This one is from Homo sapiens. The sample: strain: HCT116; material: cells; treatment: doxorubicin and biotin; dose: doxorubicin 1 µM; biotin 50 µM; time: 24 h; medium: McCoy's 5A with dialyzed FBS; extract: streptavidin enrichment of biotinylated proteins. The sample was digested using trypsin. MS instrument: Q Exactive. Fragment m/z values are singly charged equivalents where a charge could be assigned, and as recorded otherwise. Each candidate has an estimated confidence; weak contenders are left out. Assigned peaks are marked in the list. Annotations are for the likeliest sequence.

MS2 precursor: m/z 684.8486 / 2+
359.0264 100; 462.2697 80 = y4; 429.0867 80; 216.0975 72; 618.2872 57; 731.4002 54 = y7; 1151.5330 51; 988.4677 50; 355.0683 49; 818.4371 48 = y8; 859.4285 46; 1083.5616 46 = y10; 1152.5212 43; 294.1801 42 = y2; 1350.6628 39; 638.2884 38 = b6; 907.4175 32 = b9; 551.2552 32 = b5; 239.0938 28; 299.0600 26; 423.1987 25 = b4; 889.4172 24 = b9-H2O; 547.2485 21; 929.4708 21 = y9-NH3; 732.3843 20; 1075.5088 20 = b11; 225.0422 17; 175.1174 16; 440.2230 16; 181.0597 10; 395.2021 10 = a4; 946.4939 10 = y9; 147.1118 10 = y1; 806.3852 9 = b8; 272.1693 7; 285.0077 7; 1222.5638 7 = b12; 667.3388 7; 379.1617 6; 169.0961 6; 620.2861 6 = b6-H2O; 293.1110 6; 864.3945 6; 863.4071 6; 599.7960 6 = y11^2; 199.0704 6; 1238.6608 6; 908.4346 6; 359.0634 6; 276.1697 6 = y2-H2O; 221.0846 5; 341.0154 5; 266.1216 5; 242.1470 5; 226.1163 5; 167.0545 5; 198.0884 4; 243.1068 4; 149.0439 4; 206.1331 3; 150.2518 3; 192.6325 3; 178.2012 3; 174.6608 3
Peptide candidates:
1) LGDHQSPATPAFK (firm)
Mods: none
Calculated mass: 1367.6834 Da
Error: -0.5 ppm
Explained intensity: 38%
Backbone bonds with an ion: 9 of 12
Protein match: Gem-associated protein 5 (GEMIN5, Q8TEQ6)
Protein positions: 1262-1274
Measured neutral mass: 1367.683 Da
Order taken from the database: L1-G2, P7-A8, P10-A11